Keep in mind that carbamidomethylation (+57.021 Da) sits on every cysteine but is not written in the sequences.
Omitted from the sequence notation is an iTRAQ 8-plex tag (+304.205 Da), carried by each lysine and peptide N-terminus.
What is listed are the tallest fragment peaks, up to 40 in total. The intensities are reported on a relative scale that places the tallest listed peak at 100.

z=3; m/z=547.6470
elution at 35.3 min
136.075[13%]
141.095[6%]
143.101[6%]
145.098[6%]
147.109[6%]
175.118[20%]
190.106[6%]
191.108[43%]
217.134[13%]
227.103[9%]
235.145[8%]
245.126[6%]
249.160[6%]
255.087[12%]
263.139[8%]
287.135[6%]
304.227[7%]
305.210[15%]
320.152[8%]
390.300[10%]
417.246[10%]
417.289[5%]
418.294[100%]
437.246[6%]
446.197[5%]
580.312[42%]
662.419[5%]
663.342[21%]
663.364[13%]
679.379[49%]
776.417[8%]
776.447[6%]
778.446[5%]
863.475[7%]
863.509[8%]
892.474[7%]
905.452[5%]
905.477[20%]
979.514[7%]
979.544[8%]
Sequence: IPFSNVVYIER
ID confidence: near certain, 99%
Modifications: only the fixed ones | Monoisotopic mass: 1639.9240 Da | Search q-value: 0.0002 | Measured neutral mass: 1639.919 Da | Order not fixed by the main ion series: P2-F3, I9-E10
Ions assigned: 136.075 [imm(Y)], 175.118 [y1+], 217.134 [int(PF-CO)], 235.145 [int(VY-CO)], 245.126 [int(PF)], 263.139 [int(VY)], 287.135 [y2-NH3+], 390.300 [a1+], 417.246 [y3+], 418.294 [b1+], 580.312 [y4+], 662.419 [b3+], 679.379 [y5+], 778.446 [y6+], 863.509 [b5+], 892.474 [y7+], 979.514 [y8+]

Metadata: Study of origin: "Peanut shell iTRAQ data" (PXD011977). Sample species: Arachis hypogaea. Sample conditions: run type: fraction series; material: shell; extract: high-pH reversed-phase peptide fraction; itraq channels: mixed treatment conditions. The protein sample was treated with trypsin for digestion. The experiment used TripleTOF 5600 as its mass spectrometer.